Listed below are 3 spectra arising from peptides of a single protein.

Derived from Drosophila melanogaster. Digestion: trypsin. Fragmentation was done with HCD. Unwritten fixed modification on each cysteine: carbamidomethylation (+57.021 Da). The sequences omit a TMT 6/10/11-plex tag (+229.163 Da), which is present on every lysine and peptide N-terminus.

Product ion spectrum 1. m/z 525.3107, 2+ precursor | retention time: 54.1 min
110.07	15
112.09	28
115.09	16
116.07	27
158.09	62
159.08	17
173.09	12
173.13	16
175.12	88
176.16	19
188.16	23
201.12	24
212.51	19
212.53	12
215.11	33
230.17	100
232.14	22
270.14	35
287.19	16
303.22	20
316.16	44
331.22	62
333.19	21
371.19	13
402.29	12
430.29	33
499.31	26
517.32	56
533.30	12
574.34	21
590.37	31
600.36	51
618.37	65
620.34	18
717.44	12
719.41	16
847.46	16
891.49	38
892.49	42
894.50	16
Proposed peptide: TVSTVTGR (0.99)
Ion assignments: 112.09 -> immonium R-NH3 | 158.09 -> y1-NH3 | 159.08 -> int. TG | 173.13 -> int. TV-CO | 175.12 -> y1 | 201.12 -> int. TV | 215.11 -> y2-NH3 | 230.17 -> tag ion | 232.14 -> y2 | 303.22 -> a1 | 316.16 -> y3-NH3 | 331.22 -> b1 | 333.19 -> y3 | 402.29 -> a2 | 430.29 -> b2 | 499.31 -> b3-H2O | 517.32 -> b3 | 533.30 -> y5 | 590.37 -> a4 | 600.36 -> b4-H2O | 618.37 -> b4 | 620.34 -> y6 | 717.44 -> b5 | 719.41 -> y7

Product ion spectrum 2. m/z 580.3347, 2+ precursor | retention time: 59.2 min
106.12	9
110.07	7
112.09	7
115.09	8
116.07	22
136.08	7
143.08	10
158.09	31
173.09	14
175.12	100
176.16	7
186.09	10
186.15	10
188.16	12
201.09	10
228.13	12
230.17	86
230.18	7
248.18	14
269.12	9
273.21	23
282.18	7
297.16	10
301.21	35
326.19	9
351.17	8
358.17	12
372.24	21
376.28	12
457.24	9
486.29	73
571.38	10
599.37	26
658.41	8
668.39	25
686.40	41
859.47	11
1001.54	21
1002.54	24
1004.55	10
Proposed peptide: AANLSVAER (0.99)
Ion assignments: 112.09 -> immonium R-NH3 | 158.09 -> y1-NH3 | 173.09 -> int. AE-CO | 175.12 -> y1 | 186.09 -> int. AN | 201.09 -> int. AE | 228.13 -> int. NL | 230.17 -> tag ion | 273.21 -> a1 | 301.21 -> b1 | 358.17 -> y3-NH3 | 372.24 -> b2 | 457.24 -> y4-NH3 | 486.29 -> b3 | 571.38 -> a4 | 599.37 -> b4 | 658.41 -> a5 | 668.39 -> b5-H2O | 686.40 -> b5 | 859.47 -> y8

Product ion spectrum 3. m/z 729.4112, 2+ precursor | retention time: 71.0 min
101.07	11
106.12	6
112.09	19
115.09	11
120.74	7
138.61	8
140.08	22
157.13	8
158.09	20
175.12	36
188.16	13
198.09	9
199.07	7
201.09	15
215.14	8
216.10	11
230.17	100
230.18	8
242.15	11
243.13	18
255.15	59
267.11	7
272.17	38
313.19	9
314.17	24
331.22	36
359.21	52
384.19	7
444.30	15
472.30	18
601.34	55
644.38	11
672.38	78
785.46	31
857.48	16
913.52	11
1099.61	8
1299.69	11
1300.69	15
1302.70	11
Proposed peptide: EIEALQSSVPR (0.99)
Ion assignments: 101.07 -> immonium Q | 112.09 -> immonium R-NH3 | 158.09 -> y1-NH3 | 175.12 -> y1 | 198.09 -> int. QS-H2O | 201.09 -> int. EA | 215.14 -> int. IE-CO | 216.10 -> int. QS | 230.17 -> tag ion | 242.15 -> int. LQ | 243.13 -> int. IE | 255.15 -> y2-NH3 | 272.17 -> y2 | 313.19 -> int. ALQ | 314.17 -> int. IEA | 331.22 -> a1 | 359.21 -> b1 | 444.30 -> a2 | 472.30 -> b2 | 601.34 -> b3 | 644.38 -> a4 | 672.38 -> b4 | 785.46 -> b5 | 857.48 -> y8 | 913.52 -> b6 | 1099.61 -> y10

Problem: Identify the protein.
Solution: Su(Var)2-HP2, isoform A (Su(var)2-HP2, A1Z9S6).